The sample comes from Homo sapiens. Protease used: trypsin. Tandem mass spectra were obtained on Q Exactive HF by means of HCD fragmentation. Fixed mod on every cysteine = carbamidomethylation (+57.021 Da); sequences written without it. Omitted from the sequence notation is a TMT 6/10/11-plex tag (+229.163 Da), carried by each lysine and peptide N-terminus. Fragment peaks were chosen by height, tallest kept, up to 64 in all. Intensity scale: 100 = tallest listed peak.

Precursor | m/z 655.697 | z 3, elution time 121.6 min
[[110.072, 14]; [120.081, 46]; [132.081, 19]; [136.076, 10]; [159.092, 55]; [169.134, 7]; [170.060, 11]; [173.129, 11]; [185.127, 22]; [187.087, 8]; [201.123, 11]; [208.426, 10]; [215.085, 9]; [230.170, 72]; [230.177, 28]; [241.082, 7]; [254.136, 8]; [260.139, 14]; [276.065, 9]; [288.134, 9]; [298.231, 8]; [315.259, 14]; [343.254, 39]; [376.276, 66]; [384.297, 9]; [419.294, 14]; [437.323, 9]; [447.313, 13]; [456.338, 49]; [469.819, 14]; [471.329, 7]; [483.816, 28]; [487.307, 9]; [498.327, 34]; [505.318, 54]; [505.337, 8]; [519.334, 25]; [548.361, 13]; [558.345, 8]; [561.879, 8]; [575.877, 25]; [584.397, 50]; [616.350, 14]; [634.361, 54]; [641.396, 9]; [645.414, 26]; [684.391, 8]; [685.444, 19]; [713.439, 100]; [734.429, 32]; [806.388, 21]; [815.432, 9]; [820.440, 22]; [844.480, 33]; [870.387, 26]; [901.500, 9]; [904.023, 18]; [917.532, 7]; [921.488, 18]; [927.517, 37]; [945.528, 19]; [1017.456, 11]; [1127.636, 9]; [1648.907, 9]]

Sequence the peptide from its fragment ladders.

Neutral precursor mass: 1964.069 Da, from m/z 655.697 at charge 3+.

y ladder, read from the C-terminal end, beginning with water plus a proton (19.018):
y1 376.276: +357.258 = K(+229.16)
y2 505.318: +129.042 = E
y3 634.361: +129.043 = E
y4 820.440: +186.079 = W
y5 921.488: +101.048 = T
Taking the last y ion from MH+ leaves 1043.59 = a gap, not read here

Starting from a proton (1.007), the b series reads from the N-terminus:
b1 343.254: +342.247 = L/I with the terminal +229.16
b2 456.338: +113.084 = L/I
b3 584.397: +128.059 = Q
b4 713.439: +129.042 = E
b5 844.480: +131.041 = M
b6 945.528: +101.048 = T

Joining the ladders at b 945.528 and y 921.488: 99.07 = V

With a calculated mass of 1964.069 Da, LIQEMTVTWEEK is the matched peptide. The masses do not tell L from I, so that choice is not read from the ladders.

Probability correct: 0.99
Ions assigned: 159.092 [imm(W)], 173.129 [int(TV-CO)], 201.123 [int(TV)], 230.170 [whole tag], 260.139 [int(TW-CO)], 288.134 [int(TW)], 315.259 [a1], 343.254 [b1], 376.276 [y1], 456.338 [b2], 487.307 [y2-H2O], 505.318 [y2], 584.397 [b3], 616.350 [y3-H2O], 634.361 [y3], 685.444 [a4], 713.439 [b4], 820.440 [y4], 844.480 [b5], 917.532 [a6], 921.488 [y5], 927.517 [b6-H2O], 945.528 [b6], 1127.636 [b8-H2O]